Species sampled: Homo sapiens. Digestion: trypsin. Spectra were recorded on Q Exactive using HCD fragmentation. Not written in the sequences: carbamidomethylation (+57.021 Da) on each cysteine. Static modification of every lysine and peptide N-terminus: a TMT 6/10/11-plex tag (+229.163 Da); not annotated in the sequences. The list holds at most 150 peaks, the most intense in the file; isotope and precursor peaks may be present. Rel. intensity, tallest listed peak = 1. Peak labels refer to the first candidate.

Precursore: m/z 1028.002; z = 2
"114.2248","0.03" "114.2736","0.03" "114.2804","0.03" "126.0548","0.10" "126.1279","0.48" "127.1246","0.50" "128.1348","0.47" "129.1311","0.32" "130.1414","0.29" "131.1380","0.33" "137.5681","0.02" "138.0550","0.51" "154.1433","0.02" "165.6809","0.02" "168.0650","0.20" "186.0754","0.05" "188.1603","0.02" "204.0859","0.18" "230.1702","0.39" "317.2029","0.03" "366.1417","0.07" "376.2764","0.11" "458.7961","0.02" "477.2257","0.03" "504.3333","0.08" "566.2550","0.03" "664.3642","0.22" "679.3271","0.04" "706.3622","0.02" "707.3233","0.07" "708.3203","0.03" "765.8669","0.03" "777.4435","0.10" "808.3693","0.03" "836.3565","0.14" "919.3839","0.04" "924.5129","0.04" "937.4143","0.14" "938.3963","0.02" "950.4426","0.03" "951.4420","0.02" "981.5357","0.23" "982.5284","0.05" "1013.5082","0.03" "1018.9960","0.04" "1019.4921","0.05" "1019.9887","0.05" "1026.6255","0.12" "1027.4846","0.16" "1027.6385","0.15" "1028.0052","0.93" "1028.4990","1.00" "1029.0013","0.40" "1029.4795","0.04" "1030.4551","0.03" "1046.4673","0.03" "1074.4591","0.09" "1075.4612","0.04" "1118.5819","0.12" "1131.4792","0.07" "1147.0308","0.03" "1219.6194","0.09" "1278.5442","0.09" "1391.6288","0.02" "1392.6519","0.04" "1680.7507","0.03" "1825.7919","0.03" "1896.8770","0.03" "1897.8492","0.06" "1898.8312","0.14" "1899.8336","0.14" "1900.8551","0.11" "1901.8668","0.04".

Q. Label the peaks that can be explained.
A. reporter 126.13 | reporter 127.12 | reporter 128.13 | reporter 129.13 | reporter 130.14 | reporter 131.14 | tag ion 230.17 | b_1+ 317.20 | y_1+ 376.28 | b_2+ 477.23 | y_2+ 504.33 | b_8++ 566.26 | y_3+ 664.36 | a_4+ 679.33 | b_4+ 707.32 | b_4+ isotope 708.32 | y_4+ 777.44 | a_5+ 808.37 | b_5+ 836.36 | b_6-H2O+ 919.38 | y_5+ 924.51 | b_6+ 937.41 | y_6+ 981.54 | p-H2O++ 1019.00 | p-H2O++ isotope 1019.49 | p-H2O++ 2nd isotope 1019.99 | p++ 1028.01 | p++ isotope 1028.50 | p++ 2nd isotope 1029.00 | a_7+ 1046.47 | b_7+ 1074.46 | b_7+ isotope 1075.46 | y_7+ 1118.58 | b_8+ 1131.48 | y_8+ 1219.62 | b_9+ 1278.54 | b_10+ 1391.63

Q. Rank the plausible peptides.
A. SCTEETHGFICQK (0.99)